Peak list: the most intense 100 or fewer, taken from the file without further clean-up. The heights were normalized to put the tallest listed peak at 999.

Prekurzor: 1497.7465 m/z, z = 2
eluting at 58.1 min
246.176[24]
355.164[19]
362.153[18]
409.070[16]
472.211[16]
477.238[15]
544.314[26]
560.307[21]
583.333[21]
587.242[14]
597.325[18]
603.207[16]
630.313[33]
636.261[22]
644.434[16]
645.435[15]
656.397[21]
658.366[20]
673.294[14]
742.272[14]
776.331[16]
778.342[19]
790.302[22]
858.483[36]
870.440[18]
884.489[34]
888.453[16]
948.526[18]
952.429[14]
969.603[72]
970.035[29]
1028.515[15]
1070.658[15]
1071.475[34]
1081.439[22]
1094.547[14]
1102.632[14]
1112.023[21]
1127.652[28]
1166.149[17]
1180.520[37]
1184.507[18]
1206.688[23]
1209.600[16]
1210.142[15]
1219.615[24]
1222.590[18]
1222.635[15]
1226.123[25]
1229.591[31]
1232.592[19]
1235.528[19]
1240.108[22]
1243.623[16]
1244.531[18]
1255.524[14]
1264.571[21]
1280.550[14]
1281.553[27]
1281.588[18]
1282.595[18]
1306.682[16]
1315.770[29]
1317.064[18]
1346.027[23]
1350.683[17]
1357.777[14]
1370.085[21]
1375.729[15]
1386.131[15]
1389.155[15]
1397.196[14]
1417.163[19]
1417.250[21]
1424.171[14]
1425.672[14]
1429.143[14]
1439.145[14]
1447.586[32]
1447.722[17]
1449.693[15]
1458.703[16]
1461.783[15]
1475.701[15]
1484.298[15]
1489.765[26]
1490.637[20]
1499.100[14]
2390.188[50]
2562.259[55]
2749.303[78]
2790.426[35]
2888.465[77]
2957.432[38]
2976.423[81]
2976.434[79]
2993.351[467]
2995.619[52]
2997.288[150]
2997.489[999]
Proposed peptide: GFN(+0.98)IGDTNTC(+57.02)VTPVMMQGTPVEATLLVK, uncertain
Interpreted peaks:
  472.211 b5-H2O
  587.242 b6-H2O
  644.434 y6
  948.526 y18-H2O++
  969.603 y9
  1070.658 y10
  1081.439 b10
  1127.652 y11
  1180.520 b11
  1281.553 b12
  2390.188 y22
  2562.259 y24
  2749.303 b26
  2790.426 y26

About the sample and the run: The biological source of the sample is Chryseobacterium nematophagum. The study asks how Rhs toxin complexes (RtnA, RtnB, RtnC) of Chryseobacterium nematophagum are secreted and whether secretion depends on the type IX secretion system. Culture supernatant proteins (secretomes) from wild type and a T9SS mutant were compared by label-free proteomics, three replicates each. Sample details: material: culture supernatant (secreted proteins); time: overnight culture; extract: TCA precipitation. Protease for the digest: trypsin. Recorded on timsTOF HT.